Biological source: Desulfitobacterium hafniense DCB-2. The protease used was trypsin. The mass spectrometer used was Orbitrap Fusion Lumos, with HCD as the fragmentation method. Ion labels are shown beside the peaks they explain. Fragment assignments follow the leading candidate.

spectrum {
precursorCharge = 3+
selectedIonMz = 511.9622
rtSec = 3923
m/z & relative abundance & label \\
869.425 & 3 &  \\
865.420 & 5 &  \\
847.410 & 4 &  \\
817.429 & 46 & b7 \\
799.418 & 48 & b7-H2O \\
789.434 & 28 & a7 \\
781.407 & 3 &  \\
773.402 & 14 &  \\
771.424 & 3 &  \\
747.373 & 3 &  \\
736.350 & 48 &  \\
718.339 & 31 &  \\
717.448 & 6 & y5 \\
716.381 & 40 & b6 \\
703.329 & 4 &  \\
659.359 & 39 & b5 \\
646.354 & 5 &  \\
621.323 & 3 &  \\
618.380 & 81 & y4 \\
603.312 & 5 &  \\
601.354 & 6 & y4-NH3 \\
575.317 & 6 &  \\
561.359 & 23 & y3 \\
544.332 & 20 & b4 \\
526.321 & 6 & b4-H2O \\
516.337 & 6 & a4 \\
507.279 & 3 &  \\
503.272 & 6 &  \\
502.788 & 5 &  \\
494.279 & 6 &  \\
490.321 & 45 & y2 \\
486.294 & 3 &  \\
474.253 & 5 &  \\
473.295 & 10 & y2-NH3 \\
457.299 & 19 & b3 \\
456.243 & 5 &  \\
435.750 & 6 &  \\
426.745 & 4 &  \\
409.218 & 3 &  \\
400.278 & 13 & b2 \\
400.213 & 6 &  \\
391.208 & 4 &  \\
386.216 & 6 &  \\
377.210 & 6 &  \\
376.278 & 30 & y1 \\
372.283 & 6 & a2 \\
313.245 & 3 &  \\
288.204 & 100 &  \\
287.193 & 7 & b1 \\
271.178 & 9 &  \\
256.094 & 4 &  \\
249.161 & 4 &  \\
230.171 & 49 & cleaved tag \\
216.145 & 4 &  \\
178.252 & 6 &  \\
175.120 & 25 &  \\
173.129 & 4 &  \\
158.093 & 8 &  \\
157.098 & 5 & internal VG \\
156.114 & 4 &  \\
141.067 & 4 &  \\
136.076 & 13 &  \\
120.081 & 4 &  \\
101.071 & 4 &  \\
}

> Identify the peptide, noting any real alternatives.
(tmt)-GLGSDGTVGANK(tmt) [99%]

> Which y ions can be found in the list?
y1, y2, y3, y4 and y5.

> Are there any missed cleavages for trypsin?
Zero.

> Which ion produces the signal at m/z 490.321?
Peak m/z 490.321 -> y2: the last 2 residues (NK), charge 1+.

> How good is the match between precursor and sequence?
By calculation the m/z is 511.9594, which means an error of +5.4 ppm.